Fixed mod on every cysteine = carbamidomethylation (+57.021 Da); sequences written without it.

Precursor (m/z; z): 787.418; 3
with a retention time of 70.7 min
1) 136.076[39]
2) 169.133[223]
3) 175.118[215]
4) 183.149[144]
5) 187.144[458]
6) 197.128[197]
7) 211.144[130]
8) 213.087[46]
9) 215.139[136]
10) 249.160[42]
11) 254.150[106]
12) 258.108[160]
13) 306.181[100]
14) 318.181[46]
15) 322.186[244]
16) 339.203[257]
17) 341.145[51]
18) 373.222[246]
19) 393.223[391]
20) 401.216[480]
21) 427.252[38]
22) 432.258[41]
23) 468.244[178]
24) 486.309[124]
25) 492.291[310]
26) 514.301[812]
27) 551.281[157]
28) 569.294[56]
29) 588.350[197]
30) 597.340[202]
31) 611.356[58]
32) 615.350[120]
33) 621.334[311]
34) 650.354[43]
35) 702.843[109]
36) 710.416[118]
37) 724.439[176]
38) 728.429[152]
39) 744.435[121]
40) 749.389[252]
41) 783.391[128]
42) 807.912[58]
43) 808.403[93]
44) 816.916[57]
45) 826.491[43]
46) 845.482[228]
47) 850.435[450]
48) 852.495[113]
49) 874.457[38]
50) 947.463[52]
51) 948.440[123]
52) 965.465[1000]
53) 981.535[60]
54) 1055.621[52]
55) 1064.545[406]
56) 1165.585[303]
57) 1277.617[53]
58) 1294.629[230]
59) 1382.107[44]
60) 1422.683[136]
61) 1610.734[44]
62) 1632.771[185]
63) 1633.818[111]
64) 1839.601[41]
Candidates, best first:
1) TLPVGFIPIQETVDTQEVAFR: 99%
PTMs: none
Chemical formula: C108H170N26O33
Calculated monoisotopic mass: 2359.2424 Da
Matched intensity: 76%
Neutral mass: 2359.232 Da
Order taken from the database: T1-L2, P3-F6, P8-I9
Ions assigned:
  965.465 y8+
  514.301 int. PVGFI
  401.216 int. PVGF
  187.144 a2+
  850.435 y7+
  1064.545 y9+
  393.223 y3+
  621.334 y5+
  492.291 y4+
  1165.585 y10+
  339.203 int. PIQ
  749.389 y6+
  322.186 y2+
  1294.629 y11+
  175.118 y1+
  597.340 b6-H2O+
  197.128 b2-H2O+
  468.244 int. PIQE
  258.108 int. QE
  728.429 b7+
  183.149 int. LP-CO
  1422.683 y12+
  215.139 b2+
  211.144 int. LP
  948.440 y8-NH3+
  615.350 b6+
  710.416 b7-H2O+
  702.843 y12-H2O++
  254.150 int. PVG
  808.403 y14-NH3++
  611.356 int. PVGFIP
  807.912 y14-H2O++
  816.916 y14++
  569.294 int. PIQET
  1277.617 y11-NH3+
  947.463 y8-H2O+
  318.181 int. GFI

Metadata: Sample origin: Homo sapiens. The fragments were produced by HCD.